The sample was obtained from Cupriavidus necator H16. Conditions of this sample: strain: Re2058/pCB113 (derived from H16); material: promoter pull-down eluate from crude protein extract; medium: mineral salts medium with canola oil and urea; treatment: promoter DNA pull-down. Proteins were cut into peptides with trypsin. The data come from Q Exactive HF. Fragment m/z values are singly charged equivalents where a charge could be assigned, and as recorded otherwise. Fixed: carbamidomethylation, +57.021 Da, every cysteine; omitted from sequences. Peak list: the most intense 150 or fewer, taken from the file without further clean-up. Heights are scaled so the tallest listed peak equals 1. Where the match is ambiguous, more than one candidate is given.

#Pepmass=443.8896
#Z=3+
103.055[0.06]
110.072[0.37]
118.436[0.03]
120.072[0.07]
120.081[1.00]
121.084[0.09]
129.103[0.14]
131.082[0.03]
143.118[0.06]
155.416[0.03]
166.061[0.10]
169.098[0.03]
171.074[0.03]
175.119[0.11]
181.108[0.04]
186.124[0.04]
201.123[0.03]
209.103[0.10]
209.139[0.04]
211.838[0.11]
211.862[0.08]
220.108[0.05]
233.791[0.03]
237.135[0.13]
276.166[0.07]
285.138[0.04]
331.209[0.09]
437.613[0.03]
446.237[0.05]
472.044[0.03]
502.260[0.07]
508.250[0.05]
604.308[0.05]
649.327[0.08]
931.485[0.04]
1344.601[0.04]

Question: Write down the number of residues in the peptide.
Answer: 13 residues long.

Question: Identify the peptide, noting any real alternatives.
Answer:
* HAALDAFGTDVGR (0.99)

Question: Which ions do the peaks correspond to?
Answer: [(120.08, "imm. F"), (110.07, "imm. H"), (175.12, "y1"), (209.10, "b2"), (121.08, "imm. F iso1"), (331.21, "y3"), (508.25, "b5"), (446.24, "y4"), (604.31, "y6"), (181.11, "a2")]

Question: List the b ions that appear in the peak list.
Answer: b2 and b5.